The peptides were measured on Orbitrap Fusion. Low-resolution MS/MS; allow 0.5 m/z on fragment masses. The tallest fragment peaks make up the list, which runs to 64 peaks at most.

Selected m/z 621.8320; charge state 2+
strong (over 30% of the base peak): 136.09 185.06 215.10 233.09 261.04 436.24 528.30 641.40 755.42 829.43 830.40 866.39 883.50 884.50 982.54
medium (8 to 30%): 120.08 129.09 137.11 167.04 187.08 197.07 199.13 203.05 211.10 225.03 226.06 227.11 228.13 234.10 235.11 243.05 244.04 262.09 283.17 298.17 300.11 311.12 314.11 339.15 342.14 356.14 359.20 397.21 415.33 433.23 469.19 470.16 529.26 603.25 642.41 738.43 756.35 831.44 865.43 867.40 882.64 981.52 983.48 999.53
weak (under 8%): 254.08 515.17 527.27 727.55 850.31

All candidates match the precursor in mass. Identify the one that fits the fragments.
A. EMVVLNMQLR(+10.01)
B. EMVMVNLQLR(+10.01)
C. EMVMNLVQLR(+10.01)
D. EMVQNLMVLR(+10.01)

D, peptide EMVQNLMVLR(+10.01).

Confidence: high
Ion assignments: 185.06: y(1) | 298.17: y(2) | 397.21: y(3) | 528.30: y(4) | 641.40: y(5) | 755.42: y(6) | 883.50: y(7) | 982.54: y(8) | 261.04: b(2) | 167.04: y(1)-H2O | 738.43: y(6)-NH3 | 243.05: b(2)-H2O | 342.14: b(3)-H2O | 233.09: a(2) | 529.26: y(4) M+1 | 642.41: y(5) M+1 | 756.35: y(6) M+1 | 884.50: y(7) M+1 | 983.48: y(8) M+1